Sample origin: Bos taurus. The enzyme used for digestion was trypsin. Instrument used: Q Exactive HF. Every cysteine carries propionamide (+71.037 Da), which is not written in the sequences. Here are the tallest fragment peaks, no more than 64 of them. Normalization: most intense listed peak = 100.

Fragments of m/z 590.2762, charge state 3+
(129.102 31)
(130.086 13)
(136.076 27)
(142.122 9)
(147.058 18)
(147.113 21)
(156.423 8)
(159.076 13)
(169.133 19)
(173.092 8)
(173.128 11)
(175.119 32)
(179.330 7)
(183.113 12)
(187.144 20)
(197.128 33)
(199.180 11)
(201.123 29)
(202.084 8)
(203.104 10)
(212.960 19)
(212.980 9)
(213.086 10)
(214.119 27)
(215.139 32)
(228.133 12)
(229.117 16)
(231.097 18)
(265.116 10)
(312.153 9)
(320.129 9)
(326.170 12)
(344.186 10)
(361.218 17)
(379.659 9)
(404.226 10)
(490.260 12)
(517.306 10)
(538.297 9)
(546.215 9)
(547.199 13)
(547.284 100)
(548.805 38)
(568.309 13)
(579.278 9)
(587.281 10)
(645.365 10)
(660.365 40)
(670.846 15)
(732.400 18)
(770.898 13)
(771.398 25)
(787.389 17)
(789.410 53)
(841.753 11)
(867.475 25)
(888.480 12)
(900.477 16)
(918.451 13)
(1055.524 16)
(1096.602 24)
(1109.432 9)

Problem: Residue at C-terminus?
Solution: Arginine, written R.

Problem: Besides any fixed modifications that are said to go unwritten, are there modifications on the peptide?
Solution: None to report.

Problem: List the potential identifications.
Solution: {"FSNQETCVEIGESVR": 0.99}

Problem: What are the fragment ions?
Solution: 175.119 -> y1, 361.218 -> y3, 490.260 -> y4, 547.284 -> y5, 660.365 -> y6, 789.410 -> y7, 888.480 -> y8, 771.398 -> y7-H2O

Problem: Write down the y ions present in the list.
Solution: y1, y3, y4, y5, y6, y7 and y8.

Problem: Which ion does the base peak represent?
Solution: For m/z 547.284, the assignment is y5: the last 5 residues (GESVR), charge 1+.

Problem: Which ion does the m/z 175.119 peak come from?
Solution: m/z 175.119 is assigned as y1, that is, the last residue (R), charge 1+.

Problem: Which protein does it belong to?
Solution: Ribose-phosphate pyrophosphokinase 1 (PRPS1, Q2HJ58), residues 35 to 49.